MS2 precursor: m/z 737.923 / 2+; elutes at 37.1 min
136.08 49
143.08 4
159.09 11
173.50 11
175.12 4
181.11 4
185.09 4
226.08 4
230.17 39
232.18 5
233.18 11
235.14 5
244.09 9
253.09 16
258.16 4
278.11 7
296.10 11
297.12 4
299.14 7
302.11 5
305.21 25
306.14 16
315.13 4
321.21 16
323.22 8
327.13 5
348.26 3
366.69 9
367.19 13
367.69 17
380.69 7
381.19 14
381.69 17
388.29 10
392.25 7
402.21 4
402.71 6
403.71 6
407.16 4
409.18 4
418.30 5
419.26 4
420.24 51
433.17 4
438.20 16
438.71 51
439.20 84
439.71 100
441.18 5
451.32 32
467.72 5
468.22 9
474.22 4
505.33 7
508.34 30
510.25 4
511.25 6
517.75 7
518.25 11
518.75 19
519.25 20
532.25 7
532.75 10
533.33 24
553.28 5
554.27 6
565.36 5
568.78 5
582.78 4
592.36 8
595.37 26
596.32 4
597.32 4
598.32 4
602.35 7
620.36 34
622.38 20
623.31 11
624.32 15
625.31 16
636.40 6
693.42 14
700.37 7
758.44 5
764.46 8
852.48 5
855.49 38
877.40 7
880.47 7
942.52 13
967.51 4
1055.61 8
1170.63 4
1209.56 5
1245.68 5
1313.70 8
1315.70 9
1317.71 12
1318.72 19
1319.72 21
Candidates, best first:
1) (+304.21)-DLSPYSGK(+304.21) - very high
PTMs: a TMTpro tag on the N-terminus and a TMTpro tag on K8; Molecular formula: C54[13C]14H109N11[15N]4O20; Monoisotopic mass: 1473.8324 Da; Explained intensity: 29%; Cleavages seen: 7 of 7; From protein: Spectrin repeat containing nuclear envelope protein 1 (Syne1, A0ABK0LEP2); Protein positions: 3020-3027; Order not fixed by the main ion series: none
Interpreted peaks: {"136.08": "imm Y", "305.21": "tag ion", "392.25": "a1", "420.24": "b1", "451.32": "y1", "505.33": "a2", "508.34": "y2", "533.33": "b2", "592.36": "a3", "595.37": "y3", "602.35": "b3-H2O", "620.36": "b3", "758.44": "y4", "852.48": "a5", "855.49": "y5", "880.47": "b5", "942.52": "y6", "967.51": "b6", "1055.61": "y7"}

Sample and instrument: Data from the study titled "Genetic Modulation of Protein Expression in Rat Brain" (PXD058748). The sample originates from Rattus norvegicus. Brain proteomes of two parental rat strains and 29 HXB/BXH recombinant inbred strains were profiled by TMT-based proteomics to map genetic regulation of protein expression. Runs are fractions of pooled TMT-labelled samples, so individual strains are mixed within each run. Sample details: material: whole brain. Proteins were cut into peptides with trypsin. Fragment spectra were generated by HCD and measured on Orbitrap Fusion.